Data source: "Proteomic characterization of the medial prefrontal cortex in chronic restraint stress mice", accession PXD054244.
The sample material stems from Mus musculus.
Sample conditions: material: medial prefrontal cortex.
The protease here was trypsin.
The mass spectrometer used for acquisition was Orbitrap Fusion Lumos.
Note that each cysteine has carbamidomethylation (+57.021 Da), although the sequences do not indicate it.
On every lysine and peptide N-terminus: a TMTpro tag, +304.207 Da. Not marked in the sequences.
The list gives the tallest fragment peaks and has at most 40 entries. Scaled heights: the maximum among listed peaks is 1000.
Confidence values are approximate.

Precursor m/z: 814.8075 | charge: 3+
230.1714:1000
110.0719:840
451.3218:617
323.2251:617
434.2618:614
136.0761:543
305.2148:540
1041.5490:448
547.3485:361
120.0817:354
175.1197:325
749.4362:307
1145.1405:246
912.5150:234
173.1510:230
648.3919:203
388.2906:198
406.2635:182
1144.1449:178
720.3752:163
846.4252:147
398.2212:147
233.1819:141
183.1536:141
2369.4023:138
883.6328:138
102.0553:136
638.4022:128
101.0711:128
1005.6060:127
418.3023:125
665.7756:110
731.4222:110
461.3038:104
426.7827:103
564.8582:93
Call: ELTTYEIEEFKK
Estimated confidence: 0.99
Runners-up: none
Molecular formula: C94[13C]21H183N17[15N]6O33; Explained intensity: 47%; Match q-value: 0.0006; Source protein: Opioid growth factor receptor-like protein 1 (Ogfrl1, Q8VE52); Protein positions: 176-187; Observed mass: 2441.401 Da
Matched peaks:
  451.32 y1
  883.63 y2
  434.26 b1
  547.35 b2
  648.39 b3
  749.44 b4
  912.52 b5
  1041.55 b6
  731.42 b4-H2O
  406.26 a1
  102.06 imm(E)
  120.08 imm(F)
  136.08 imm(Y)
  305.21 whole tag